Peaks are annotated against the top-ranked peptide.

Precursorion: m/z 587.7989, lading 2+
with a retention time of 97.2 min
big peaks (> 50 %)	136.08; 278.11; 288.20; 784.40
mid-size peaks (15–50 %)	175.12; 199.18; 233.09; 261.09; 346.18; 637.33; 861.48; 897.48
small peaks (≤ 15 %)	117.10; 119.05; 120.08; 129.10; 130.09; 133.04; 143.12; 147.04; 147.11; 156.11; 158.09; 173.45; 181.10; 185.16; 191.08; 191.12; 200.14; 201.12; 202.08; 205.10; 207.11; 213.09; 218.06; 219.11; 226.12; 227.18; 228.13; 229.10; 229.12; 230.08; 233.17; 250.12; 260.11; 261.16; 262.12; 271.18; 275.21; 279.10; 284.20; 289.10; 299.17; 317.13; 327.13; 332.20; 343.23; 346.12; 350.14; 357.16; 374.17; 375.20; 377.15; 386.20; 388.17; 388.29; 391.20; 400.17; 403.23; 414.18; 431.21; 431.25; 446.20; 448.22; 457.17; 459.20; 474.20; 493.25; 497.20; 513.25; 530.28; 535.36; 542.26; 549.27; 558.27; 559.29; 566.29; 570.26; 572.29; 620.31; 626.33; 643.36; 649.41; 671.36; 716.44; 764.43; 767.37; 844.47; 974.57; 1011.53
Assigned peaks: 175.12 -> y1 +R; 288.20 -> y2 +L; 403.23 -> y3 +D; 566.29 -> y4 +Y; 637.33 -> y5 +A; 784.40 -> y6 +F; 897.48 -> y7 +I; 1011.53 -> y8 +N; 278.11 -> b2 +YN; 391.20 -> b3 +I; 158.09 -> y1-NH3; 271.18 -> y2-NH3; 386.20 -> y3-NH3; 549.27 -> y4-NH3; 620.31 -> y5-NH3; 767.37 -> y6-NH3; 260.11 -> b2-H2O; 261.09 -> b2-NH3; 374.17 -> b3-NH3; 250.12 -> a2; 191.12 -> internal-FA-CO; 200.14 -> internal-NI-CO; 201.12 -> internal-DL-CO; 219.11 -> internal-FA; 228.13 -> internal-NI; 229.12 -> internal-DL; 233.17 -> internal-IF-CO; 261.16 -> internal-IF; 279.10 -> internal-YD; 332.20 -> internal-IFA; 350.14 -> internal-AYD; 375.20 -> internal-NIF; 497.20 -> internal-FAYD; 120.08 -> imm F; 136.08 -> imm Y
Ranked matches:
* YNIFAYDLR, 0.99
PTMs: none
Intensity explained: 64%
Bond coverage: 8 of 8
From protein: Hydrolase, alpha/beta domain protein (HMPREF0397_0645, D5RBR0)
Observed mass: 1173.583 Da
Order not fixed by the main ion series: none
Probable co-eluting peptide: ILVC(+57.02)GAGILPDNFIKK (3+), giving 147.11 -> y1; 227.18 -> b2; 275.21 -> y2; 388.29 -> y3; 535.36 -> y4; 649.41 -> y5; 671.36 -> b7; 764.43 -> y6; 861.48 -> y7; 974.57 -> y8

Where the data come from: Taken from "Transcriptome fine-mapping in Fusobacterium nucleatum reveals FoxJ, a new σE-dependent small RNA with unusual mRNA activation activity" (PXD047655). Sample: Fusobacterium nucleatum subsp. nucleatum ATCC 23726. The proteins were cleaved with trypsin. Which instrument and fragmentation? Orbitrap Fusion and HCD.